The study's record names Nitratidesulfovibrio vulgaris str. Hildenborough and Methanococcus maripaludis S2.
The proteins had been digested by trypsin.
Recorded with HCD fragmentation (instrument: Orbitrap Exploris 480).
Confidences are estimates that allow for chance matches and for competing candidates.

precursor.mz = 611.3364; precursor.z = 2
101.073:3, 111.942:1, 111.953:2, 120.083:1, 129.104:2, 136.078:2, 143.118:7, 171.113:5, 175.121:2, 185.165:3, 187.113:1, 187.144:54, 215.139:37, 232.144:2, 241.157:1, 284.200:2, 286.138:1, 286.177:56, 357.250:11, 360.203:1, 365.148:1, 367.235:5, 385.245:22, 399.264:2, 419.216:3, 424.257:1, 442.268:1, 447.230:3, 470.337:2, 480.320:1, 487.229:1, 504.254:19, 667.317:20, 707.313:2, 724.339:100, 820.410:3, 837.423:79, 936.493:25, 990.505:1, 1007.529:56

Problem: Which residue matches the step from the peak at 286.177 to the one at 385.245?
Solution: Difference 99.068, in line with valine (V) (residue mass 99.068).

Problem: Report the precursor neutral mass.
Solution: The neutral mass is 1220.658 Da, from (m/z − 1.00728) × 2.

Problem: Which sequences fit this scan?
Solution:
1. TIAVIGYGSQGR, high

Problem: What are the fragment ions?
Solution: 136.08 (immonium Y) | 143.12 (AV-CO internal) | 171.11 (AV internal) | 175.12 (y(1)+) | 187.14 (a(2)+) | 215.14 (b(2)+) | 232.14 (y(2)+) | 286.18 (b(3)+) | 357.25 (a(4)+) | 360.20 (y(3)+) | 365.15 (GYGS internal) | 367.24 (b(4)-H2O+) | 385.25 (b(4)+) | 419.22 (y(8)++) | 447.23 (y(4)+) | 480.32 (b(5)-H2O+) | 487.23 (y(5)-NH3+) | 504.25 (y(5)+) | 667.32 (y(6)+) | 707.31 (y(7)-NH3+) | 724.34 (y(7)+) | 837.42 (y(8)+) | 936.49 (y(9)+) | 990.51 (y(10)-NH3+) | 1007.53 (y(10)+)

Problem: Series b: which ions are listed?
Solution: b2, b3 and b4.

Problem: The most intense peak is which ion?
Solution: m/z 724.339, ion y(7)+, the last 7 residues (GYGSQGR), charge 1+.

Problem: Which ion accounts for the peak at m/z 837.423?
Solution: The peak at m/z 837.423 is assigned to y(8)+, which represents the last 8 residues (IGYGSQGR), charge 1+.